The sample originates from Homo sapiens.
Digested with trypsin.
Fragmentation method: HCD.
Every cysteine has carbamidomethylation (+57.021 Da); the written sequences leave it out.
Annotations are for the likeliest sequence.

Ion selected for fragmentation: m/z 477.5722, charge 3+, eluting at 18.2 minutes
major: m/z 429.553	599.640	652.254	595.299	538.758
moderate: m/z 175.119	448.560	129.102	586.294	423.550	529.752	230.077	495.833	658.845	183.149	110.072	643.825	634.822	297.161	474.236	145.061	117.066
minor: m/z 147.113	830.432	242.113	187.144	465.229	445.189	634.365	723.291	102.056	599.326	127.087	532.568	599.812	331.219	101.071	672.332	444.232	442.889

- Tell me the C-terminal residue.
  Arginine, written R.

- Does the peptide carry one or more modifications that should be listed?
  No.

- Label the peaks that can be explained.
  175.119 y1 +R
331.219 y2 +R
474.236 y7²⁺
538.758 y8²⁺ +E
595.299 y9²⁺ +L
643.825 y10²⁺ +P
429.553 y10³⁺
672.332 y11²⁺ +G
448.560 y11³⁺
145.061 b2 +SG
242.113 b3 +P
465.229 y7-H2O²⁺
529.752 y8-H2O²⁺
586.294 y9-H2O²⁺
634.822 y10-H2O²⁺
117.066 a2
102.056 imm(E)

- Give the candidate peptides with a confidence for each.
  SGPLEESERDRR
Probability correct: 99%